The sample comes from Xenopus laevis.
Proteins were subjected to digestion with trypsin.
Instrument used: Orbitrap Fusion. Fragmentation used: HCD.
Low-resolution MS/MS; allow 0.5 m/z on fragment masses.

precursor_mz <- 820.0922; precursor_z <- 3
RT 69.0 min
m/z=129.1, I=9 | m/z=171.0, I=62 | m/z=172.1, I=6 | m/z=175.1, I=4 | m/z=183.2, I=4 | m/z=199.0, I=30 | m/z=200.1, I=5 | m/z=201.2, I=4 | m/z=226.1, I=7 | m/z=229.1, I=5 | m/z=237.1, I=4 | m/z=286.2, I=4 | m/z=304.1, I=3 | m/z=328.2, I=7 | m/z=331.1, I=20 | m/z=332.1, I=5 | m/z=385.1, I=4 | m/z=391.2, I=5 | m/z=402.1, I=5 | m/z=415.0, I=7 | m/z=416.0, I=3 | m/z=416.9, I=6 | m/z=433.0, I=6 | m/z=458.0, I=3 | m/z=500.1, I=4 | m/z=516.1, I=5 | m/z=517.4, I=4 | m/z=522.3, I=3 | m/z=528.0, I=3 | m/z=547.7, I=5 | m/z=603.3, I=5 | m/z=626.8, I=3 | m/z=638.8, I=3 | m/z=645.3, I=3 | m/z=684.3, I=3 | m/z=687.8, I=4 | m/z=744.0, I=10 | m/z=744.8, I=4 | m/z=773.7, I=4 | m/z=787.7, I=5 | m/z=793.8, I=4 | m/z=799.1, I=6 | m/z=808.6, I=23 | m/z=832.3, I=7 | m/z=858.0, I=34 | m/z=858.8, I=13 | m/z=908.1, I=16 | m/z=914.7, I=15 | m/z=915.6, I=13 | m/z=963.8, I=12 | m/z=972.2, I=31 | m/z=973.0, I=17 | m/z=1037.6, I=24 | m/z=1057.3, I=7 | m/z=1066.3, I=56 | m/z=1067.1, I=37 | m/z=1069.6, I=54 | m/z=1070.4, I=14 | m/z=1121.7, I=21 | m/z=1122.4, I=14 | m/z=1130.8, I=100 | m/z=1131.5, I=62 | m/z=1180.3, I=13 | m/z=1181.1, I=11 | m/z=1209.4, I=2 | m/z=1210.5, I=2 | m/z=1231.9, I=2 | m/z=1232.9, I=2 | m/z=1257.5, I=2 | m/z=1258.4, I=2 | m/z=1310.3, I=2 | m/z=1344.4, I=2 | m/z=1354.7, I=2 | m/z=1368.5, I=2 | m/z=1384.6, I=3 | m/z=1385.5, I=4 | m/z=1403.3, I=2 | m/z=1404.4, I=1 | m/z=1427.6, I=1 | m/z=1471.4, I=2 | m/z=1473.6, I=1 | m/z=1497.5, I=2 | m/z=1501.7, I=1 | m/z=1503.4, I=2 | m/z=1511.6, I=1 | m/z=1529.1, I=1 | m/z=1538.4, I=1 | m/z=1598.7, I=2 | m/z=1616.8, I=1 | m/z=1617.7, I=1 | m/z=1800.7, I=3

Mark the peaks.
y3 +PSK	331.1
y6 +SGK	603.3
y15++	808.6
y16++ +V	858.0
y17++ +I	914.7
y19++ +MD	1037.6
y20++ +G	1066.3
y21++ +E	1130.8
y22++ +V	1180.3
b2 +VV	199.0
b3 +E	328.2
b4 +G	385.1
a2	171.0
y14++ or b7	744.0
b18-NH3++ or y18-NH3++	963.8
y21-H2O++ or y21-NH3++	1121.7

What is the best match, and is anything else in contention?
VVEGMDIVENLDRLGSQSGKPSK (99%)

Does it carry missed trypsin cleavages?
1, after R13.

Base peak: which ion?
m/z 1130.8 is identified as y21++, representing the last 21 residues (EGMDIVENLDRLGSQSGKPSK), charge 2+.

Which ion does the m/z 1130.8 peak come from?
m/z 1130.8 = y21++; the last 21 residues (EGMDIVENLDRLGSQSGKPSK), charge 2+.

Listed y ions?
y3, y6, y15, y16, y17, y19, y20, y21 and y22.